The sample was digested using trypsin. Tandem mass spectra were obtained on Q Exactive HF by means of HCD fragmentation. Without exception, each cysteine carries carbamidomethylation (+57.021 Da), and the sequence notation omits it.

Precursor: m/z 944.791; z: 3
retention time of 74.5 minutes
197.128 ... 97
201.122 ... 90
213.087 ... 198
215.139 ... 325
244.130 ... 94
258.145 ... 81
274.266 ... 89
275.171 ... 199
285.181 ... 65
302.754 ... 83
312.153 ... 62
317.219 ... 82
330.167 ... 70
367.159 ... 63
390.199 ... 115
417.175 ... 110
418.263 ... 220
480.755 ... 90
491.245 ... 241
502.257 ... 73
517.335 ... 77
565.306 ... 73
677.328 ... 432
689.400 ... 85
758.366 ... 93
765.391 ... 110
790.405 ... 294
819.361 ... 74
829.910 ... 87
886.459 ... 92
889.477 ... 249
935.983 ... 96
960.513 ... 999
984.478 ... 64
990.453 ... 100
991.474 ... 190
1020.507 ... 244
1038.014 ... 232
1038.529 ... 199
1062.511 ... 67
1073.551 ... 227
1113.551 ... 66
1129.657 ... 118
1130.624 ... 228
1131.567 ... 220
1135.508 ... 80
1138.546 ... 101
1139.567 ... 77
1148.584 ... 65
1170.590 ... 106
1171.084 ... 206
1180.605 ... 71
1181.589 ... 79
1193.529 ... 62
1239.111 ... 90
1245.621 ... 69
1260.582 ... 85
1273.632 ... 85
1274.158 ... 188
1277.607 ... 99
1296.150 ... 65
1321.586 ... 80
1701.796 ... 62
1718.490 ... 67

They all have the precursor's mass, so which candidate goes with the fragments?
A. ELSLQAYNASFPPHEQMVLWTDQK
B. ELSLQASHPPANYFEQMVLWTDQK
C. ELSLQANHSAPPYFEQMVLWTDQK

B, i.e. ELSLQASHPPANYFEQMVLWTDQK.

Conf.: high
Peak identities:
275.171	y2
390.199	y3
491.245	y4
677.328	y5
790.405	y6
889.477	y7
1020.507	y8
1148.584	y9
1277.607	y10
1701.796	y13
330.167	b3
1131.567	b11
1245.621	b12
258.145	y2-NH3
502.257	y8-NH3(2+)
1260.582	y10-NH3
312.153	b3-H2O
1113.551	b11-H2O
215.139	a2